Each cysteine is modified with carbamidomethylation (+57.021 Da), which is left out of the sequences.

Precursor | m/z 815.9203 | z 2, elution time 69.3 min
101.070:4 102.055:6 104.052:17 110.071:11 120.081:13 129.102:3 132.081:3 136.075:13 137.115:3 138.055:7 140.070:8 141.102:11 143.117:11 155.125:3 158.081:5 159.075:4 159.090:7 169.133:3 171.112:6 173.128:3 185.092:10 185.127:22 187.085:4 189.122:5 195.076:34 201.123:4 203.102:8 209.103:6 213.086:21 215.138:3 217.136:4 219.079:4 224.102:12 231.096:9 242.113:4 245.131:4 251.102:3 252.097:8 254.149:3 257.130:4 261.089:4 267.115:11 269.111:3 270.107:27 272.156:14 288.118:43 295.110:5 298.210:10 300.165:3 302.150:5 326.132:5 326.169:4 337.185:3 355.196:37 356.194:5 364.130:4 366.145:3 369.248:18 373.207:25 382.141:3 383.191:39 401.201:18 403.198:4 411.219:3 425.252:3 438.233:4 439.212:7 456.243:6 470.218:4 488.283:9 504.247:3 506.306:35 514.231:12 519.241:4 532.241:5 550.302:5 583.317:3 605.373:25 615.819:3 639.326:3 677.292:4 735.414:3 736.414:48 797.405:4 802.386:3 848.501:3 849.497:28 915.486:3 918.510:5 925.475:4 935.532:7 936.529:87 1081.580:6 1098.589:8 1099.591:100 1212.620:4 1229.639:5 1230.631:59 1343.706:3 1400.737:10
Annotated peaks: 185.127 is y1, 298.210 is y2, 369.248 is y3, 506.306 is y4, 605.373 is y5, 736.414 is y6, 849.497 is y7, 425.252 is y7^2, 936.529 is y8, 1099.591 is y9, 550.302 is y9^2, 1230.631 is y10, 615.819 is y10^2, 1343.706 is y11, 1400.737 is y12, 231.096 is b2, 288.118 is b3, 401.201 is b4, 532.241 is b5, 918.510 is y8-H2O, 1081.580 is y9-H2O, 1212.620 is y10-H2O, 213.086 is b2-H2O, 270.107 is b3-H2O, 383.191 is b4-H2O, 514.231 is b5-H2O, 677.292 is b6-H2O, 102.055 is a1, 203.102 is a2, 373.207 is a4, 504.247 is a5, 143.117 is internal-GL-CO, 159.075 is internal-TG, 171.112 is internal-GL, 173.128 is internal-SI-CO, 201.123 is internal-SI, 209.103 is internal-HA, 217.136 is internal-LM-CO, 245.131 is internal-LM, 251.102 is internal-YS, 267.115 is internal-MY-CO, 295.110 is internal-MY, 302.150 is internal-GLM, 364.130 is internal-MYS-H2O, 382.141 is internal-MYS, 403.198 is internal-TGLM, 439.212 is internal-MVHA, 104.052 is immonium M, 110.071 is immonium H, 136.075 is immonium Y
Top candidate: ETGLMYSIMVHALR(+10.01)
Probability correct: 0.99
Monoisotopic mass: 1629.8246 Da | Mass error: +0.9 ppm | Cleavages seen: 12 of 13 | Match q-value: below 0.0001 | Protein match: DNA-dependent protein kinase catalytic subunit (PRKDC, P78527) | Location: 3976-3989 | Taxon: Homo sapiens

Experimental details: The biological source of the sample is Homo sapiens. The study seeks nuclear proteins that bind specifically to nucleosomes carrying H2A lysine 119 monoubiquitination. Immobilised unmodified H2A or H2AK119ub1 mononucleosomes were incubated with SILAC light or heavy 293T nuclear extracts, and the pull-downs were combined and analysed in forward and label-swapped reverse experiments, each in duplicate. SILAC-labelled 293T nuclear extract; pull-down with biotinylated H2A or H2AK119ub1 mononucleosomes on streptavidin beads; light and heavy eluates combined, in-gel digested; nano-LC-MS/MS on Easy nLC 1000 with Q Exactive. Conditions of this sample: strain: HEK293T; material: nuclear extract pull-down; extract: mononucleosome pull-down, in-gel digest; bait: H2AK119ub1 mononucleosome and unmodified H2A mononucleosome mixed. Protease used: trypsin. Recorded with HCD fragmentation (instrument: Q Exactive).